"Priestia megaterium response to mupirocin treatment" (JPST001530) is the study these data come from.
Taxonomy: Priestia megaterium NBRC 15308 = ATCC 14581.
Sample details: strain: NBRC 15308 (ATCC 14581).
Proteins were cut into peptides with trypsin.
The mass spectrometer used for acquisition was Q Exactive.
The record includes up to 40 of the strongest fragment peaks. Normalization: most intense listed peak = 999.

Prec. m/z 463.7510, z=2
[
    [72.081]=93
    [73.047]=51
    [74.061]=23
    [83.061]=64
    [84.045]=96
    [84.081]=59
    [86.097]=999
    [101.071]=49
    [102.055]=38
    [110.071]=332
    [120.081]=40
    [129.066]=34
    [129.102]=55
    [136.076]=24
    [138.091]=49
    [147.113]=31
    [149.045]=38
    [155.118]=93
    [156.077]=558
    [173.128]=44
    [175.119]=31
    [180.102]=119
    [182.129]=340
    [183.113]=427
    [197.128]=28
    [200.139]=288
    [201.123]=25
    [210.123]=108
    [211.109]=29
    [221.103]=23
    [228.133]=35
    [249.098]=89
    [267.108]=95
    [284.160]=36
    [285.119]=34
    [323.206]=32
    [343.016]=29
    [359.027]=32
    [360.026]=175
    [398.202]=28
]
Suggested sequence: QVLSTLEH
Reliability: 98%
PTMs: none
Chemical formula: C40H67N11O14
Explained intensity: 70%
Bond coverage: 4 of 7
Observed mass: 925.487 Da
Order not shown by the fragments: Q1-V2, L3-T5
Peak annotations: 156.077 y1, 285.119 y2, 398.202 y3, 228.133 b2, 267.108 y2-H2O, 210.123 b2-H2O, 211.109 b2-NH3, 323.206 b3-H2O, 101.071 a1, 200.139 a2, 173.128 internal-LS-CO, 183.113 internal-LS-H2O, 201.123 internal-LS, 72.081 imm. V, 74.061 imm. T, 84.045 imm. E-H2O, 86.097 imm. L/I, 102.055 imm. E, 110.071 imm. H